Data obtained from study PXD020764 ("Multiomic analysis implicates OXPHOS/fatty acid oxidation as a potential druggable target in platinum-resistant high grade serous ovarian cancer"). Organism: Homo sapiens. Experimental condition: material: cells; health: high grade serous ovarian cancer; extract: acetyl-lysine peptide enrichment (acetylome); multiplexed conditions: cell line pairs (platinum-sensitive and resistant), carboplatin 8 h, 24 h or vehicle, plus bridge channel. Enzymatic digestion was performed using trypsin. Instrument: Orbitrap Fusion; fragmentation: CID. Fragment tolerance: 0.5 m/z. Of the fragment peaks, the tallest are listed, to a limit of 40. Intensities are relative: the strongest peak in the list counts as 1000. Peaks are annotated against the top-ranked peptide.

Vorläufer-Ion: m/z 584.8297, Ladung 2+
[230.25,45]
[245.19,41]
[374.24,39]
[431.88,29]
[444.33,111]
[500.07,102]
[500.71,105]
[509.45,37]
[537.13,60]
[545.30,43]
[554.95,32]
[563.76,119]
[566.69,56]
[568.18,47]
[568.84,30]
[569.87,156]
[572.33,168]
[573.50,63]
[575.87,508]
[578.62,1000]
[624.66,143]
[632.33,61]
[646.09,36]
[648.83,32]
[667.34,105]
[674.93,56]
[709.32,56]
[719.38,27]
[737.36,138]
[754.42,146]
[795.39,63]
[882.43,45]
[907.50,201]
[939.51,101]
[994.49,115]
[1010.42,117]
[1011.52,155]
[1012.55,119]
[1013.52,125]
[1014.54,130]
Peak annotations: 545.30 -> y4, 632.33 -> y5, 795.39 -> y6, 882.43 -> y7, 374.24 -> b2, 537.13 -> b3, 737.36 -> b5, 907.50 -> b6, 994.49 -> b7, 245.19 -> y2-NH3, 719.38 -> b5-H2O, 709.32 -> a5, 575.87 -> precursor-H2O^2+
ID: [+229.1629]-GSYSIK[+42.0106]SR
Chance of being right: 0.99
PTMs: a TMT 6/10/11-plex tag on the N-terminus and acetylation on K6 | Elemental formula: C48[13C]4H86N13[15N]O16 | Calculated mass: 1167.6451 Da | Share of listed intensity explained: 29% | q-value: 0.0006 | Source protein: Rho GDP-dissociation inhibitor 1 (ARHGDIA, P52565) | Organism: Homo sapiens | Neutral mass: 1167.645 Da | Order not fixed by the main ion series: none